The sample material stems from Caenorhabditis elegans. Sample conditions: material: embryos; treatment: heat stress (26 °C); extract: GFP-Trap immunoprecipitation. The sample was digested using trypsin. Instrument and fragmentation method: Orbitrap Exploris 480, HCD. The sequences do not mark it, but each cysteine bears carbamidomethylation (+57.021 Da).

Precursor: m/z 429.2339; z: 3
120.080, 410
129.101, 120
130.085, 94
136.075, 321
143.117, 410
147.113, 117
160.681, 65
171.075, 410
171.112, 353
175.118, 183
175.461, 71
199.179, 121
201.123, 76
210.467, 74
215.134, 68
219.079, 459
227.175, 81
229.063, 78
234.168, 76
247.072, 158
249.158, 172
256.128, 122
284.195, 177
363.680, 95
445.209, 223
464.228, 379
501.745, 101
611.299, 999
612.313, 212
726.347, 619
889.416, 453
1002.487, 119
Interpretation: IGILYDGEHIR (confident)
Elemental formula: C58H92N16O17
Precursor mass error: -2.1 ppm
Intensity explained: 44%
Protein: Calponin-homology (CH) domain-containing protein (fln-2, D0VWL6)
Taxon: Caenorhabditis elegans
Neutral mass: 1284.680 Da
Residues whose order the peaks leave open: I1-G2, D6-I10
What each peak is: immonium Y (136.075), a2 (143.117), b2 (171.112), y1 (175.118), int. IL-CO (199.179), int. IL (227.175), b3 (284.195), y6²⁺ (363.680), y7²⁺ (445.209), y8²⁺ (501.745), y6 (726.347), y7 (889.416), y8 (1002.487)